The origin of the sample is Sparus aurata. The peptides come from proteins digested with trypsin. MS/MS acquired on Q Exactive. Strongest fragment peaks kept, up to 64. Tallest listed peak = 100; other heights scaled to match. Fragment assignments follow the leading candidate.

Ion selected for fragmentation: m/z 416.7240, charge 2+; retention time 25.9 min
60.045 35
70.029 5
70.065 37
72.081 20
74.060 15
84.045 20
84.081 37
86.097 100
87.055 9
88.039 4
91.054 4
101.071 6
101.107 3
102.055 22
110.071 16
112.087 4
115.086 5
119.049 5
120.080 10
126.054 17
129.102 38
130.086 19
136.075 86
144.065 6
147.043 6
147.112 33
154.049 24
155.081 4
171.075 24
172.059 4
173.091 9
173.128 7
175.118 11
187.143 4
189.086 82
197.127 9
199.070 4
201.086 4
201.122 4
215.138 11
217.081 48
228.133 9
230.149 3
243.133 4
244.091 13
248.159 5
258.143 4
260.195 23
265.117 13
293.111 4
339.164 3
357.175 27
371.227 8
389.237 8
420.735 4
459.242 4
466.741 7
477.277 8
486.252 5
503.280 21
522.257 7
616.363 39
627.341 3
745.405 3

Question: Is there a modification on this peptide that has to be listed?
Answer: The answer is no.

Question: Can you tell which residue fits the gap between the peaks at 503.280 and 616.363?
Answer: The step is 113.083; leucine or isoleucine (L/I) has residue mass 113.084 and matches it.

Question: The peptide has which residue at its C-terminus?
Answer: Lysine (K)

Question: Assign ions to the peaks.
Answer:
60.045: a1
84.045: imm(E-18)
84.081: imm(K-17)
86.097: imm(L/I)
87.055: imm(N)
101.107: imm(K)
102.055: imm(E)
129.102: y1-18
130.086: y1-17
147.112: y1
189.086: a2
199.070: b2-18
215.138: int. EI-28
217.081: b2
228.133: int. IN
243.133: int. EI
244.091: int. NE
260.195: y2
339.164: int. EIN-18
357.175: int. EIN
371.227: y3-18
389.237: y3
486.252: y4-17
503.280: y4
616.363: y5
745.405: y6

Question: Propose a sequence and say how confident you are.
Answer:
* SEINELK (confidence 99%)

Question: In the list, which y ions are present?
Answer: y1, y2, y3, y4, y5 and y6.

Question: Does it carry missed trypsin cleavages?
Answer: Count: 0.